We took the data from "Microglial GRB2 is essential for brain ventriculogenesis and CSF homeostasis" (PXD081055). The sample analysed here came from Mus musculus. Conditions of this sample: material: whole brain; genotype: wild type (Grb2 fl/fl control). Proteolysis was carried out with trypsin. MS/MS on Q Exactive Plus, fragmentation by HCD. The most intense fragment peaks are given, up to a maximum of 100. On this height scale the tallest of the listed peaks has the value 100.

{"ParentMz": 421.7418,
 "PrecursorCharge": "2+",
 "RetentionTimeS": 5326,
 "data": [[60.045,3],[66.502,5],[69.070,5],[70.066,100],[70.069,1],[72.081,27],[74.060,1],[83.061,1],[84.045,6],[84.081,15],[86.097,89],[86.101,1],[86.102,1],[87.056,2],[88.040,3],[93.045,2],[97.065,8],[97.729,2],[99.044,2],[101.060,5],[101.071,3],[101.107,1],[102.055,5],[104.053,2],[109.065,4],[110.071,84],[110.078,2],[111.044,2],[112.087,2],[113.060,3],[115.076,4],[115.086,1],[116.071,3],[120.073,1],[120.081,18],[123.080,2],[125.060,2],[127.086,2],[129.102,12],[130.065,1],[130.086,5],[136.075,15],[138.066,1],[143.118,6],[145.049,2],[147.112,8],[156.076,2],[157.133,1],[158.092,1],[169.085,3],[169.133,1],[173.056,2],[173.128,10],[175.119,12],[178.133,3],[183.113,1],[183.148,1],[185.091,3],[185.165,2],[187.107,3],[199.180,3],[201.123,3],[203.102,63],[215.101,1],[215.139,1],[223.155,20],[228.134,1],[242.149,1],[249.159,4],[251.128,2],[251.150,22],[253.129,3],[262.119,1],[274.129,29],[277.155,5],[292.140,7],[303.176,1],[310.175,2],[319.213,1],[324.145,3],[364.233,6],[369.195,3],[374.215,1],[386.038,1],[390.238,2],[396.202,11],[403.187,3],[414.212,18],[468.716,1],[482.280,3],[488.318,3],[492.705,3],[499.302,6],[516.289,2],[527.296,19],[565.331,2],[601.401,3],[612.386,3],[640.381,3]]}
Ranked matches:
1. HIYLLPS (more likely than not, 65%)
Precursor neutral mass: 841.469 Da
Annotated peaks:
imm. S: 60.045
imm. P: 70.066
imm. L/I: 86.097
y1-H2O: 88.040
imm. H: 110.071
imm. Y: 136.075
y2-H2O: 185.091
y2: 203.102
a2: 223.155
internal-IY-CO: 249.159
b2: 251.150
internal-IY: 277.155
internal-IYL: 390.238
b3-H2O: 396.202
b3: 414.212
a4: 499.302
b4: 527.296
a5: 612.386
b5: 640.381